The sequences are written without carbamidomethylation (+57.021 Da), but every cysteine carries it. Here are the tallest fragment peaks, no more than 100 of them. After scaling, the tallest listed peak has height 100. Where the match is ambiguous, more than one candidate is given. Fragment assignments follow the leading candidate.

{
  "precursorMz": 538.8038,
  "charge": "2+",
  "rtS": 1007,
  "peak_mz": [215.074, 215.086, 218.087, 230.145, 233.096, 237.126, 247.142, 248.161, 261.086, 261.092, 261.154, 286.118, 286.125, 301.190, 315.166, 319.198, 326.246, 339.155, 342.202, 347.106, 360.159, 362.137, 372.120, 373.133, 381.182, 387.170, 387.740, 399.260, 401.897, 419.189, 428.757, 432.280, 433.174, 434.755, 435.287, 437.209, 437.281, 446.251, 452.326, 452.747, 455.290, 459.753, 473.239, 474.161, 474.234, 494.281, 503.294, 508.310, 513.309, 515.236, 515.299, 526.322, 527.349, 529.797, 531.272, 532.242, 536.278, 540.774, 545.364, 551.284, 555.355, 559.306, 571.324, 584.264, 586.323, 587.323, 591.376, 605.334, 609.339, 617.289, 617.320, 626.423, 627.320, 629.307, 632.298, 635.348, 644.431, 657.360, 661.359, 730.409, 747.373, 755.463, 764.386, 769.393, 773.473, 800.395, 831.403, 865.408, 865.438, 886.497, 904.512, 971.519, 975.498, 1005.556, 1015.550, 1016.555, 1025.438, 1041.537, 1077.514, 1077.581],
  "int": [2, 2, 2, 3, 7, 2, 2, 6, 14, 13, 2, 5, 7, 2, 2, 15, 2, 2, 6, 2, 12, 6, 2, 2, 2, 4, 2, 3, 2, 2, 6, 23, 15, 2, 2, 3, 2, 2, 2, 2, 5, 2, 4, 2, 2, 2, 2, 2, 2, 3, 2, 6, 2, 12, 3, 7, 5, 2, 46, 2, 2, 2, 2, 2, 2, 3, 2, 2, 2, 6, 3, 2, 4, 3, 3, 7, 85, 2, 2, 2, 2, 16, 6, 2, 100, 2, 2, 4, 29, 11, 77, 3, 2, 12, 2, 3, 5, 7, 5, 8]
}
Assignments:
215.086	internal-TM-H2O
230.145	y2-H2O
233.096	internal-TM
248.161	y2
286.125	b3-H2O
301.190	y3-H2O
319.198	y3
342.202	internal-EVI
360.159	internal-MEV
362.137	internal-TME
399.260	internal-ILAT
432.280	y4
433.174	b4
473.239	internal-MEVI
494.281	y9-H2O++
527.349	y5-H2O
529.797	p-H2O++
532.242	b5
545.364	y5
626.423	y6-H2O
627.320	b6-H2O
644.431	y6
755.463	y7-H2O
773.473	y7
886.497	y8-H2O
904.512	y8
1005.556	y9
Ranking: {"ATMEVILATK": "confident, 99%"}
Explained intensity: 66%
Protein match: Large ribosomal subunit protein bL9 (rplI, B2URE5)
Residues: 2-11
Neutral mass: 1075.593 Da
Stretches of unproven order: T9-K10

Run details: Source organism: Akkermansia muciniphila ATCC BAA-835. The sample: strain: ATCC BAA-835; treatment: monoculture; medium: BHI base medium; material: cell pellet; time: 24 h. Enzyme used for proteolysis: trypsin. Which instrument? timsTOF Pro.